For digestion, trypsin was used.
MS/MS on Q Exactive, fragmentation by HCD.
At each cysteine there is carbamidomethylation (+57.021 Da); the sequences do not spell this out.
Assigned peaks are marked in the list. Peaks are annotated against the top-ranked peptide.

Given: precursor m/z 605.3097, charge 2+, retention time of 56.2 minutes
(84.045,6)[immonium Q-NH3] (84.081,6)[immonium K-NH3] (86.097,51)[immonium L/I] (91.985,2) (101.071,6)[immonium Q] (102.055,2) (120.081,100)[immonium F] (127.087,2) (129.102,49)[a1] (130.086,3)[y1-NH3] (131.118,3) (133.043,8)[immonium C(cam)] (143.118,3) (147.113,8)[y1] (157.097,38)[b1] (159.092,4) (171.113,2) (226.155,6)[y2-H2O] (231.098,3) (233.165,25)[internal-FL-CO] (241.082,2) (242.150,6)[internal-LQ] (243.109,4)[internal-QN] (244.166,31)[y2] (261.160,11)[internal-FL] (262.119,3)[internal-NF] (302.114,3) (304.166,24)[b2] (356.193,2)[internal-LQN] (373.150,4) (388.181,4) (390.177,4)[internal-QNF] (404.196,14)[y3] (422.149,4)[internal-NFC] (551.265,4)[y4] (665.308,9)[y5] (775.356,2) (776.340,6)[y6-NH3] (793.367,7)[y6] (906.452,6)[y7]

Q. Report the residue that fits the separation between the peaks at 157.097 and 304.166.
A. The gap comes to 147.069. The residue that fits is phenylalanine (F), residue mass 147.068.

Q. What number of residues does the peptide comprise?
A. The peptide is 9 residues long.

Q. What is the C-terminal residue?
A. K, that is, lysine.

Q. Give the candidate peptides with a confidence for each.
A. (carb)-LFLQNFCPK
Reliability: 90%

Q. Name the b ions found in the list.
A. b1 and b2.